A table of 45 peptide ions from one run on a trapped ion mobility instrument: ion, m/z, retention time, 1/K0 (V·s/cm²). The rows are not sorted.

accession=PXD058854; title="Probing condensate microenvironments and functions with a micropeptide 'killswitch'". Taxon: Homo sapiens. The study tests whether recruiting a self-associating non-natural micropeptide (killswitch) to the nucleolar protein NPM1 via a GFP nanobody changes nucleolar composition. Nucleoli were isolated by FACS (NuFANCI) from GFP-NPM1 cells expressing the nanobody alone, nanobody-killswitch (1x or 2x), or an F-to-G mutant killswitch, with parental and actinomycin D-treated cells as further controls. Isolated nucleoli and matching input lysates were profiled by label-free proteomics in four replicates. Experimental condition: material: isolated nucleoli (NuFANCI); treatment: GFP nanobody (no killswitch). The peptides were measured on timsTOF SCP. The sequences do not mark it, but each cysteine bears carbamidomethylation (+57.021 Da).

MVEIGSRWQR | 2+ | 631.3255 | 25.0 min | 0.959
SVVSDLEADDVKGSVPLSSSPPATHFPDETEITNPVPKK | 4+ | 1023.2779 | 42.1 min | 1.127
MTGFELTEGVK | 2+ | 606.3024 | 35.5 min | 0.911
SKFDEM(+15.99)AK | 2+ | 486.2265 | 14.2 min | 0.802
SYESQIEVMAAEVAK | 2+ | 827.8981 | 46.0 min | 1.048
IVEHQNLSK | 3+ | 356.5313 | 11.4 min | 0.688
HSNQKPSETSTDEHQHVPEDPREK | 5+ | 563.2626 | 11.5 min | 0.836
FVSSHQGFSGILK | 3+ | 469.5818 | 31.3 min | 0.749
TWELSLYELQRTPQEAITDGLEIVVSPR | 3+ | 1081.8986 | 62.5 min | 1.305
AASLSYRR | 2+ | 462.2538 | 12.8 min | 0.807
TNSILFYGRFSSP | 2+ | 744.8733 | 43.7 min | 1.004
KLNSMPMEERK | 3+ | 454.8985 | 14.4 min | 0.729
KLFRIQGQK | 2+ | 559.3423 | 15.7 min | 0.883
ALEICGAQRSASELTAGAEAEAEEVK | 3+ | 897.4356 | 40.7 min | 1.109
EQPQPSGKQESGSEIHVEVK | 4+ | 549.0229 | 18.1 min | 0.844
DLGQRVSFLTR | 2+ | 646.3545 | 33.2 min | 0.951
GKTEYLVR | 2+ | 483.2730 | 15.5 min | 0.819
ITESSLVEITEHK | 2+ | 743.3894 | 31.7 min | 1.064
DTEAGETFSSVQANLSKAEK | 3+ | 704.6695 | 35.3 min | 0.950
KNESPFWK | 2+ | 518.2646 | 22.6 min | 0.837
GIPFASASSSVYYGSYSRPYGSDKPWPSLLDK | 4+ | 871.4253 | 47.5 min | 1.019
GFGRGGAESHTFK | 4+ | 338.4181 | 13.4 min | 0.681
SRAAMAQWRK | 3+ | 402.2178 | 13.2 min | 0.721
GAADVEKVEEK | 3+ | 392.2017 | 13.1 min | 0.734
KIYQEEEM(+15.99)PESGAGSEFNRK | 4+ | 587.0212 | 22.7 min | 0.870
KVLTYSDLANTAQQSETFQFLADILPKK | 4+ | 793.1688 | 59.3 min | 1.000
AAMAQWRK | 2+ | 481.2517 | 14.8 min | 0.821
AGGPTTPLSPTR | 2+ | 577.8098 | 20.4 min | 0.858
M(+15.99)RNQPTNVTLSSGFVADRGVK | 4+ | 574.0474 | 27.9 min | 0.895
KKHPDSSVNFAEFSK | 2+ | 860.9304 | 22.0 min | 1.058
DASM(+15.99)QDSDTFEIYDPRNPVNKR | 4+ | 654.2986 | 31.5 min | 0.856
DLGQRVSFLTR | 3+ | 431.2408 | 33.2 min | 0.740
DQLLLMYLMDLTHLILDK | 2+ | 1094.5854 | 65.4 min | 1.365
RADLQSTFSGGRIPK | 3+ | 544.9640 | 25.2 min | 0.863
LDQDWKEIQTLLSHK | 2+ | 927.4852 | 44.2 min | 1.169
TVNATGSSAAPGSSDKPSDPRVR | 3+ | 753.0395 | 14.3 min | 0.915
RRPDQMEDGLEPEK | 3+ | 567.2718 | 17.1 min | 0.839
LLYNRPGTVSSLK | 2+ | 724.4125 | 25.3 min | 1.009
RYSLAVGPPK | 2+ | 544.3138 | 22.9 min | 0.906
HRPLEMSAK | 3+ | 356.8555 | 12.0 min | 0.707
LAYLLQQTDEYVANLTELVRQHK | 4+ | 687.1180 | 61.0 min | 0.908
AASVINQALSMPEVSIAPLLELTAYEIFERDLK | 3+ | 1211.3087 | 64.7 min | 1.212
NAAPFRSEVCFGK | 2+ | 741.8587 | 28.1 min | 1.010
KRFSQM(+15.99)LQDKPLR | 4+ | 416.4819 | 15.3 min | 0.753
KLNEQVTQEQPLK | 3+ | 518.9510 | 19.5 min | 0.774